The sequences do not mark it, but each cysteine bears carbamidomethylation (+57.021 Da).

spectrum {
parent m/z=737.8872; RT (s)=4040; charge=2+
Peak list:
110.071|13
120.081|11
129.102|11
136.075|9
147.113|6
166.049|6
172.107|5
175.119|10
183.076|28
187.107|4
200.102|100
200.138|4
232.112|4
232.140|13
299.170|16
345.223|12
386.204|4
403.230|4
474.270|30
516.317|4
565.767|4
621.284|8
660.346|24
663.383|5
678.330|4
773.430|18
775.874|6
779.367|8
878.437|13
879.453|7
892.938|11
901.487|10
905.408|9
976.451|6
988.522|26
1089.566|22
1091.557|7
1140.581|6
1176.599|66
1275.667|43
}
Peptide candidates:
* AQVSTSQLWELGR: 0.99
Formula: C64H103N19O21; Monoisotopic mass: 1473.7576 Da; Precursor error: +1.5 ppm; Share of listed intensity explained: 72%; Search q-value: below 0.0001; Order not fixed by the main ion series: A1-Q2
Fragment matches: [(172.107, "a2"), (175.119, "y1"), (183.076, "b2-NH3"), (187.107, "int. VS"), (200.102, "b2"), (232.140, "y2"), (299.170, "b3"), (345.223, "y3"), (386.204, "b4"), (474.270, "y4"), (660.346, "y5"), (773.430, "y6"), (901.487, "y7"), (988.522, "y8"), (1089.566, "y9"), (1176.599, "y10"), (1275.667, "y11")]
Probably co-isolated: LGEHNIDVLEGNEQFINAAK (3+, m/z 737.71): y1 147.113, y4 403.230, y5 516.317, y6 663.383, b7 779.367, b8 878.437

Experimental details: Source species: Nasonia vitripennis. The peptides come from proteins digested with trypsin. What were the spectra measured on? Q Exactive HF.